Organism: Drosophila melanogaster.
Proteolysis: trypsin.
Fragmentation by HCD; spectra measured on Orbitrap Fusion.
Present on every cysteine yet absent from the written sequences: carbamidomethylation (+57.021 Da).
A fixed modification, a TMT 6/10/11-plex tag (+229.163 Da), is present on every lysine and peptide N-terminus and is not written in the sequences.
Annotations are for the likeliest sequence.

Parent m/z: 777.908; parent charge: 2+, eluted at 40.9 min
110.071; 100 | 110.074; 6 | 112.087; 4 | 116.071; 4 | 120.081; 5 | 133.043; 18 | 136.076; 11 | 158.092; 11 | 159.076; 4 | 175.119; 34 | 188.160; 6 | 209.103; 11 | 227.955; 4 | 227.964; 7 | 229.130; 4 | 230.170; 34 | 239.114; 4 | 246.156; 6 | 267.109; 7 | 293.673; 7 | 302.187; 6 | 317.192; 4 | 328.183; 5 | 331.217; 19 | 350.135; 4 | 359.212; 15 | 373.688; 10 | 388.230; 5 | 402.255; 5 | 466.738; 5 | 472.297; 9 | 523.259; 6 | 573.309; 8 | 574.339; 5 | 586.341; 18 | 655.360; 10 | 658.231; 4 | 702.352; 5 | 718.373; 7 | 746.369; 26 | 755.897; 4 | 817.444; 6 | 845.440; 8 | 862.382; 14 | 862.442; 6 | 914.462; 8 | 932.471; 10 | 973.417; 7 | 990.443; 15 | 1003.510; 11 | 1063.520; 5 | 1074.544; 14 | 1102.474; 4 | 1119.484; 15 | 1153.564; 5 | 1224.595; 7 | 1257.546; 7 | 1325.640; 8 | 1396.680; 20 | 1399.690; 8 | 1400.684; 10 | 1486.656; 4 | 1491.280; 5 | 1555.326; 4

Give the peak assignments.
175.119: y1 | 246.156: y2 | 1153.564: y11 | 1224.595: y12 | 331.217: b1 | 402.255: b2 | 574.339: b4 | 862.442: b7 | 1063.520: b9 | 158.092: y1-NH3 | 229.130: y2-NH3 | 112.087: imm(R-NH3) | 120.081: imm(F) | 230.170: tag ion

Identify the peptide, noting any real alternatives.
TAATSSNNSVFAR (very high, 99%)

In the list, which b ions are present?
b1, b2, b4, b7 and b9.

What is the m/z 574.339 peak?
That peak, m/z 574.339, is b4: the first 4 residues (TAAT), charge 1+.

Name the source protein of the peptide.
LD36945p (Dmel\CG16812, Q9VK18), residues 192 to 204.

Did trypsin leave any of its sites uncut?
No missed sites.